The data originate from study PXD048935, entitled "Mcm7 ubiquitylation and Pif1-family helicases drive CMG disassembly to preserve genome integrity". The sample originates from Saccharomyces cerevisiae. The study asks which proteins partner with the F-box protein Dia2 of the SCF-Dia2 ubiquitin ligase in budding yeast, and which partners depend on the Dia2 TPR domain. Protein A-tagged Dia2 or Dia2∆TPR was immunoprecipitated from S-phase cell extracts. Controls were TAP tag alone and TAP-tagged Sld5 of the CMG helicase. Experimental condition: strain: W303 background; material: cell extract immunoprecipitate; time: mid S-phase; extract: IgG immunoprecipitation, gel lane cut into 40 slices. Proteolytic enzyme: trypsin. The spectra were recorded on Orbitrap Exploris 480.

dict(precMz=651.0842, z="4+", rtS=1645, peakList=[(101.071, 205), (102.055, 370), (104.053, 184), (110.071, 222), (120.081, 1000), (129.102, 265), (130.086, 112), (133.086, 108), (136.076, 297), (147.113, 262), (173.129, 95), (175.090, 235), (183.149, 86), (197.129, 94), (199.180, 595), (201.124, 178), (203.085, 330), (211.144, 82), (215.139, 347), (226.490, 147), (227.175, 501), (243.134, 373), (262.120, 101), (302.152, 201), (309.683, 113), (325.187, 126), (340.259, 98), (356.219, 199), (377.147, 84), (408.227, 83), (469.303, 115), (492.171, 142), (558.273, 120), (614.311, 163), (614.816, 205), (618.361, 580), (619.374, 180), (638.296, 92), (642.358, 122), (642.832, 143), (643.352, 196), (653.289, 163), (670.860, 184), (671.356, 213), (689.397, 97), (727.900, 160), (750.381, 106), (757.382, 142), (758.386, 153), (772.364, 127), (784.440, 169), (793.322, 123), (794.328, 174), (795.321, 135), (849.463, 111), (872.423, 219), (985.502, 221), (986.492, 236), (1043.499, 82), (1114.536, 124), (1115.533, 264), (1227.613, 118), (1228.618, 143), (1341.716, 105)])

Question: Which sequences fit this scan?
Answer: MAVFGGDDLELILLELDDETHKK
Confidence in the match: 0.99

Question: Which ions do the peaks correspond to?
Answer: immonium F (120.08), immonium E (102.06), b2 (203.09), y1-18 (129.10), y1 (147.11), a2 (175.09), immonium H (110.07), y8 (985.50), y7 (872.42), y11^2 M+1 (671.36), y10^2 M+1 (614.82), b3 (302.15), int LEL (356.22), immonium M (104.05), y11^2 (670.86), y10^2 (614.31), y10 M+1 (1228.62), y6 (757.38), y9 (1114.54), b8 (793.32), y5 (642.36), y10 (1227.61), int LELI (469.30), y1-17 (130.09), int FGG (262.12), int LIL (340.26), int FGGD (377.15)

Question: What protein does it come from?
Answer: DNA polymerase alpha-binding protein (CTF4, Q01454), residues 108 to 130.